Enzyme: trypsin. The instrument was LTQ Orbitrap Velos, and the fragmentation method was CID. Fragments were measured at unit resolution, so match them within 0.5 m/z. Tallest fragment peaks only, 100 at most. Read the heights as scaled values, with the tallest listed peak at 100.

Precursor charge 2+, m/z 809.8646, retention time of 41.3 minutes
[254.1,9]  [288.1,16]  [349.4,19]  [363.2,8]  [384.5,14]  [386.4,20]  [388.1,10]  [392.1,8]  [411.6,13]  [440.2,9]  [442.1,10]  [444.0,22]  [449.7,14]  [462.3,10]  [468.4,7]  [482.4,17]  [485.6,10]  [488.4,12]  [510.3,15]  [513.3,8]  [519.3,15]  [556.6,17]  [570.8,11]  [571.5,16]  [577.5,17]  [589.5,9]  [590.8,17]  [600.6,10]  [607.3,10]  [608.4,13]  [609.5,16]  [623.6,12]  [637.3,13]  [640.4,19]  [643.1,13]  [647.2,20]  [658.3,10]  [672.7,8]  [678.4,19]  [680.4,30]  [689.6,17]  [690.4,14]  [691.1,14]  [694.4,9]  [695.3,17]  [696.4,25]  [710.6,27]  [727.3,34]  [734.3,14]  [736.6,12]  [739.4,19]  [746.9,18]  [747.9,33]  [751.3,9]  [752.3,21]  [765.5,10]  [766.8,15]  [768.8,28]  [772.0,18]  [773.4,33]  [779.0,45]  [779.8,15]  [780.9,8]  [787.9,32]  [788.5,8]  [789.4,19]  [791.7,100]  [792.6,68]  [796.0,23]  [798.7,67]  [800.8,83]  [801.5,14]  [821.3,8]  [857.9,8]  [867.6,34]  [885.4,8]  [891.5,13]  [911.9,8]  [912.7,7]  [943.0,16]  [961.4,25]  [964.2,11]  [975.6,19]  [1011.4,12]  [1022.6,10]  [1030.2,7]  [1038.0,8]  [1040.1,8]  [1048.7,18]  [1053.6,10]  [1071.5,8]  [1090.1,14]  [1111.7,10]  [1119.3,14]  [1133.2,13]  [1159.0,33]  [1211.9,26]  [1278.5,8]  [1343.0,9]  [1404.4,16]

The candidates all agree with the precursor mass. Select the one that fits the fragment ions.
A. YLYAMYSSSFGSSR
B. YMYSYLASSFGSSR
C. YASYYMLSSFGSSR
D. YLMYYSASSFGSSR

The answer is YLMYYSASSFGSSR, option D.

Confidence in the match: confident, 99%
Peaks accounted for:
800.8 → precursor-H2O^2+
798.7 → y(8)
727.3 → y(7)
1211.9 → y(11)
349.4 → y(3)
640.4 → y(6)
1048.7 → y(10)
571.5 → b(4)